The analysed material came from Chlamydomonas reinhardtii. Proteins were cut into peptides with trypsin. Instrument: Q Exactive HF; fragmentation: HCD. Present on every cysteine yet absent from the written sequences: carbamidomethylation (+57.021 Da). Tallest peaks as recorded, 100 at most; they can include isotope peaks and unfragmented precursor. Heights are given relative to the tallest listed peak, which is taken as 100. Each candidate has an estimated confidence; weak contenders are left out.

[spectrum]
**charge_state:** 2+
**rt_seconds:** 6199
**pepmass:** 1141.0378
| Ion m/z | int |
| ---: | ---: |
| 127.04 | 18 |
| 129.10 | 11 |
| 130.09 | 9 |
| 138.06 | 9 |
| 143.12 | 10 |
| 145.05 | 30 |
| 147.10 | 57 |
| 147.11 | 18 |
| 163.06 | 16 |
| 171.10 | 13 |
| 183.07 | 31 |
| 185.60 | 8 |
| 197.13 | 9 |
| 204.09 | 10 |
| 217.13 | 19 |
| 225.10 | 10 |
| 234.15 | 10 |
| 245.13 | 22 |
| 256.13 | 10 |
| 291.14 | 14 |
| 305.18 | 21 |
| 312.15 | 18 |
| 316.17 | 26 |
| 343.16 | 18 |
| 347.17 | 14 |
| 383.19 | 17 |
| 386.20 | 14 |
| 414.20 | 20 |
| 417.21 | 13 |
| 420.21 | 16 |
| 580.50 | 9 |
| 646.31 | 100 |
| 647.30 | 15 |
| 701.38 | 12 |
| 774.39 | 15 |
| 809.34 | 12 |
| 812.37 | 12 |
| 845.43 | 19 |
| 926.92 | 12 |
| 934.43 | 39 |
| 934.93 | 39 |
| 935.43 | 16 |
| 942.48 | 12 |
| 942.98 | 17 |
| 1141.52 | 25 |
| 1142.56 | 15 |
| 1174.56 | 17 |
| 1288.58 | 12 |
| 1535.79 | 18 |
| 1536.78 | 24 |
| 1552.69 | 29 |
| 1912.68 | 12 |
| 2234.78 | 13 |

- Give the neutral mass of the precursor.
  In daltons, 2280.061, from (m/z − 1.00728) × 2.

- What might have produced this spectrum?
  DGLGAPFATYNDDVAKPEDASK, probability 99%

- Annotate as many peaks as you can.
  147.11	y1
234.15	y2
305.18	y3
420.21	y4
646.31	y6
774.39	y7
845.43	y8
1174.56	y11
1288.58	y12
1552.69	y14
812.37	y15++
934.43	y17++
343.16	b4
414.20	b5
129.10	y1-H2O
130.09	y1-NH3
386.20	a5
316.17	internal-APF
417.21	internal-PFAT
934.93	y17++ 13C
935.43	y17++ 13C2